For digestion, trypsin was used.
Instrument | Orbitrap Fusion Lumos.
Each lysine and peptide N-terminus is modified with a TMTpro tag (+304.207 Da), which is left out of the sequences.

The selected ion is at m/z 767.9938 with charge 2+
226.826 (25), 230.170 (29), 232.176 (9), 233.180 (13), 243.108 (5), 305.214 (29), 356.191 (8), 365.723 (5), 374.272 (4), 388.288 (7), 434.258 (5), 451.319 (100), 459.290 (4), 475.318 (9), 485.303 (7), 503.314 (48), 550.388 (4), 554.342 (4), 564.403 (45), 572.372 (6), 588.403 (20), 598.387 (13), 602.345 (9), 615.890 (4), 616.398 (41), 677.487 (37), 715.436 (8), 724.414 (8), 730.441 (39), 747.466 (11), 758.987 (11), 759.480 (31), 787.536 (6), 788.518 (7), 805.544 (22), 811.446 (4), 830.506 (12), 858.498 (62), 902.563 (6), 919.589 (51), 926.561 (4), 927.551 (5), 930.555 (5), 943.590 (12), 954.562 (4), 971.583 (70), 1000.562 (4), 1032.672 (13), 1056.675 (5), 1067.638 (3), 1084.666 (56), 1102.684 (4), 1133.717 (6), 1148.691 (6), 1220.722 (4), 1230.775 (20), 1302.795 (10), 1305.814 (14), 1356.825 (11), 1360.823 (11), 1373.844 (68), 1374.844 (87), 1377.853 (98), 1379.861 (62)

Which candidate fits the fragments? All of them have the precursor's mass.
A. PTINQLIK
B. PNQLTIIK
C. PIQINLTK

PTINQLIK, listed as A. Matched b and y ions per candidate: 13 for A, 7 for B and 3 for C.

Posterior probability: 0.99
Fragment matches:
  243.108 internal NQ
  305.214 intact tag
  356.191 internal INQ
  374.272 a1
  451.319 y1
  475.318 a2
  485.303 b2-H2O
  503.314 b2
  564.403 y2
  588.403 a3
  598.387 b3-H2O
  616.398 b3
  677.487 y3
  730.441 b4
  758.987 prec-H2O(2+)
  759.480 prec-NH3(2+)
  787.536 y4-H2O
  788.518 y4-NH3
  805.544 y4
  830.506 a5
  858.498 b5
  902.563 y5-NH3
  919.589 y5
  943.590 a6
  954.562 b6-NH3
  971.583 b6
  1032.672 y6
  1056.675 a7
  1067.638 b7-NH3
  1084.666 b7
  1133.717 y7